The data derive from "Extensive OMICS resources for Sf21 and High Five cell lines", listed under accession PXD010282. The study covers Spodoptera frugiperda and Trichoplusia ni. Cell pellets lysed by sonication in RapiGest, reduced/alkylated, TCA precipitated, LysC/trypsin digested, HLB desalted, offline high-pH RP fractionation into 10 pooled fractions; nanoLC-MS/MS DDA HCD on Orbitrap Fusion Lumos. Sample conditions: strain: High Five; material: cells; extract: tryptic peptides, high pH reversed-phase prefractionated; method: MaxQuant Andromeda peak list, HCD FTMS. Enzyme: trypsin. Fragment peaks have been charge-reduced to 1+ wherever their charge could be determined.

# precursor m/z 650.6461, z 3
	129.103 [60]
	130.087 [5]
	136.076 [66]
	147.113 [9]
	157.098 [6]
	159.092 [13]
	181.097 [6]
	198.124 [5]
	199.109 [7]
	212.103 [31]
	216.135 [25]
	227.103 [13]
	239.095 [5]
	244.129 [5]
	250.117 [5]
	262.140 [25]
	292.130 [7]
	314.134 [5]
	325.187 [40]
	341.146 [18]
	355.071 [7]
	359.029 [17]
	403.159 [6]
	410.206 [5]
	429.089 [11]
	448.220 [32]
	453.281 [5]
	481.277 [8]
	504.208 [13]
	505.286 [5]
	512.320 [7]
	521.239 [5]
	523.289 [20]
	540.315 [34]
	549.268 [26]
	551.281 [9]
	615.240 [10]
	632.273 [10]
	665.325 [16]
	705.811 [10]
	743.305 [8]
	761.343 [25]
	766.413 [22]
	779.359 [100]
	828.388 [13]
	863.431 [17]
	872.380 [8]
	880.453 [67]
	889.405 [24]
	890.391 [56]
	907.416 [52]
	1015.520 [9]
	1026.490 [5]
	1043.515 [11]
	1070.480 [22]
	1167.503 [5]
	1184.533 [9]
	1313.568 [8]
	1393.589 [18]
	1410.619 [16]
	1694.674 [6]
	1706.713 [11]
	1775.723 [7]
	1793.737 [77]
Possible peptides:
1. SKPNLPENYQETTWDK, probability 0.99
Modifications: none
Precursor error: -0.1 ppm
Matched intensity: 82%
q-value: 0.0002
Source protein: Cullin-4A (LOC113502053, A0A7E5WGH3)
Protein positions: 84-99
Residues whose order the peaks leave open: S1-K2, N4-L5, E11-T12
Annotated peaks: y1-H2O (129.10) | y1-NH3 (130.09) | imm(Y) (136.08) | y1 (147.11) | b3 2+ (157.10) | imm(W) (159.09) | b2-H2O (198.12) | b2-NH3 (199.11) | internal PN (212.10) | b2 (216.14) | internal PE (227.10) | y2-H2O (244.13) | y2 (262.14) | internal YQ (292.13) | internal PNL (325.19) | internal PEN (341.15) | internal TWD (403.16) | b4-NH3 (410.21) | y3 (448.22) | internal KPNL (453.28) | internal PENY (504.21) | a5 (512.32) | b5-NH3 (523.29) | b5 (540.32) | y4 (549.27) | internal PNLPE (551.28) | internal PENYQ (632.27) | internal PNLPEN (665.33) | y11 2+ (705.81) | y6-H2O (761.34) | b7 (766.41) | y6 (779.36) | b8-NH3 (863.43) | b8 (880.45) | y7-H2O (889.41) | y7-NH3 (890.39) | y7 (907.42) | a9 (1015.52) | b9-NH3 (1026.49) | b9 (1043.52) | y8 (1070.48) | y9-NH3 (1167.50) | y9 (1184.53) | y10 (1313.57) | y11-NH3 (1393.59) | y11 (1410.62)